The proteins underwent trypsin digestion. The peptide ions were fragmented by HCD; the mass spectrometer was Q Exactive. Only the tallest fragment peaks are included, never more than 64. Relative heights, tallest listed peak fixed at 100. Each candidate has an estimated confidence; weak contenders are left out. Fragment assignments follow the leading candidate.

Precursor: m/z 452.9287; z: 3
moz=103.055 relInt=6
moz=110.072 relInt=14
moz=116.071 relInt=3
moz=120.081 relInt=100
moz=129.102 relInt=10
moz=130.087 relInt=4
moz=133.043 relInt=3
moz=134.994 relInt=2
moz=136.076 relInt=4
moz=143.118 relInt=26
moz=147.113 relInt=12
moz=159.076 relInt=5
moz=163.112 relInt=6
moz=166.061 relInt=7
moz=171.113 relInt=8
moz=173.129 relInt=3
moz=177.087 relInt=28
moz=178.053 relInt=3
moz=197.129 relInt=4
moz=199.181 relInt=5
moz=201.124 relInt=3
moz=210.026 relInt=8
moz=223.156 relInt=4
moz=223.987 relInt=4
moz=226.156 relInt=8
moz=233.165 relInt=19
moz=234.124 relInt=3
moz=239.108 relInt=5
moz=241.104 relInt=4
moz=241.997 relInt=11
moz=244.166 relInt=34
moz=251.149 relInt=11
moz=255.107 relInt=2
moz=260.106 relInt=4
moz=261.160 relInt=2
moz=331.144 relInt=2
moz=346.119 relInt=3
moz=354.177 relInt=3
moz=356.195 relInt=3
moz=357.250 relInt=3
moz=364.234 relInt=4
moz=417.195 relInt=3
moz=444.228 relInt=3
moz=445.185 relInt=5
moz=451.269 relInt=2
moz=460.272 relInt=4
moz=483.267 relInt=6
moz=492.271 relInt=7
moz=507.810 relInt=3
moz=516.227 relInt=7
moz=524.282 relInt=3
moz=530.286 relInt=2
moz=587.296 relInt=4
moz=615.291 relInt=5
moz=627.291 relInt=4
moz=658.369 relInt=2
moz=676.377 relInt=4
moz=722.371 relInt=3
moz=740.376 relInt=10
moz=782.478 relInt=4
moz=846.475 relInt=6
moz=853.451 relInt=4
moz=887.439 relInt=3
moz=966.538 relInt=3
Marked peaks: 147.113 y1 +K; 244.166 y2 +P; 357.250 y3 +L; 846.475 y7; 492.271 y8++ +H; 261.160 b2 +FL; 887.439 b7; 444.228 b7++; 129.102 y1-H2O; 130.087 y1-NH3; 226.156 y2-H2O; 782.478 y7-CH4SO; 460.272 y8-CH4SO++; 483.267 y8-H2O++; 233.165 a2; 223.156 int(IH-CO); 251.149 int(IH); 364.234 int(LIH); 110.072 immonium H; 120.081 immonium F
Suggested sequence: FLIHTM[Oxidation]QLLPK
Posterior probability: 99%
Modifications: oxidation on M6; Chemical formula: C64H105N15O15S; Precursor error: +0.5 ppm; Bond coverage: 7 of 10; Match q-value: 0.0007; Precursor neutral mass: 1355.764 Da; Residues whose order the peaks leave open: F1-L2, T5-Q7